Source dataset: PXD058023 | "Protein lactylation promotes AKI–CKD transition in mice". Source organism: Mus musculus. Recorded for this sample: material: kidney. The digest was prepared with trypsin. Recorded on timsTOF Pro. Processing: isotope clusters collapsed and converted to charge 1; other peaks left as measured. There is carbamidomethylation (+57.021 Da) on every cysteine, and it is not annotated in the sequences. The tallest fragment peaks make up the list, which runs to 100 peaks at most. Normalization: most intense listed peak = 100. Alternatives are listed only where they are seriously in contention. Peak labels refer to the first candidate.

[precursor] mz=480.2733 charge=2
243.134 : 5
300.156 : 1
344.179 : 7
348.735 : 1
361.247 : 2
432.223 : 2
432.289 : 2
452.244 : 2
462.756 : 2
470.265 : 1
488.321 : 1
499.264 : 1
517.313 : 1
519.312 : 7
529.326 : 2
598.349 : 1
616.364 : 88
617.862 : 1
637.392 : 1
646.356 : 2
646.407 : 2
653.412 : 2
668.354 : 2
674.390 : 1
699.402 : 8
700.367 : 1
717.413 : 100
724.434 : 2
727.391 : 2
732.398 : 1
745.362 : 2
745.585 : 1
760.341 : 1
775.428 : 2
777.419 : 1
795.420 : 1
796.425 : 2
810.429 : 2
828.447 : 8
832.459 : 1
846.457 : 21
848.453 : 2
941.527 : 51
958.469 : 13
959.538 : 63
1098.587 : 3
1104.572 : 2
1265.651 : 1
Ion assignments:
361.25 y2 +K[hydroxyisobutyryl]K
432.29 y3 +A
519.31 y4 +S
616.36 y5 +P
717.41 y6 +T
846.46 y7 +E
243.13 b2 +LE
344.18 b3 +T
598.35 y5-H2O
699.40 y6-H2O
828.45 y7-H2O
795.42 b7-H2O
959.54 precursor
Ranking:
  LETPSAK[hydroxyisobutyryl]K: 85%
Modified residues: hydroxyisobutyrylation on K7
Elemental formula: C42H74N10O15
Calculated mass: 958.5335 Da
Precursor mass error: -1.5 ppm
Explained intensity: 73%
Backbone bonds with an ion: 6 of 7
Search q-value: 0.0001
From protein: Long-chain specific acyl-CoA dehydrogenase, mitochondrial (Acadl, P51174)
Protein positions: 36-43
Species: Mus musculus
Residues the ladder does not order: K7-K8